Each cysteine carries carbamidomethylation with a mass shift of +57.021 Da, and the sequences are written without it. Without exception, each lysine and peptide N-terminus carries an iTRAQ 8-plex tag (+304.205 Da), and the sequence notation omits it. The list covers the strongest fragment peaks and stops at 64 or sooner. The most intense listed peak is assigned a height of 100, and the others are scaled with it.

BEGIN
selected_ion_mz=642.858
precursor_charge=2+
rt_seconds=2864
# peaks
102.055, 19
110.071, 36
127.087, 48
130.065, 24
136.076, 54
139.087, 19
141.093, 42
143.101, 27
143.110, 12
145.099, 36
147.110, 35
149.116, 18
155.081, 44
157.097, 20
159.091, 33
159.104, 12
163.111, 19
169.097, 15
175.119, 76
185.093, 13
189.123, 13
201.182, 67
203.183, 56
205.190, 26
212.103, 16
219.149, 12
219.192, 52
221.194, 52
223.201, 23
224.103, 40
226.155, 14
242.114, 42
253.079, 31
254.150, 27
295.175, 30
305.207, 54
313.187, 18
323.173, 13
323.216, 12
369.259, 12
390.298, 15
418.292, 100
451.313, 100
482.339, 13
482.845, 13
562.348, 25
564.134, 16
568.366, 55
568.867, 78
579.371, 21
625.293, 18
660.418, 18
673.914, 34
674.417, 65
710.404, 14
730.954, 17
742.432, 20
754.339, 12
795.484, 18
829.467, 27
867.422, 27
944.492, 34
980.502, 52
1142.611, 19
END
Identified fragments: imm. E = 102.06; y1 = 175.12; a1 = 390.30; b1 = 418.29; y5 = 625.29; b3 = 660.42; y6 = 754.34; y7 = 867.42
Best hit: LLETFSDR
P(correct): 0.90
PTMs: only the fixed ones
Backbone bonds with an ion: 4 of 7
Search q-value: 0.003
From protein: Trehalase (C7M84_011814, A0A423T0Q0)
Location: 473-480
Species: Penaeus vannamei
Stretches of unproven order: T4-D7

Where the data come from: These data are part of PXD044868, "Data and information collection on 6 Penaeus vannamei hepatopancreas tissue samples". Sample species: Penaeus vannamei. Experimental condition: material: hepatopancreas; treatment: white spot syndrome virus infection; time: 12 h post infection. The proteins had been digested by trypsin. Mass spectrometer: Q Exactive HF.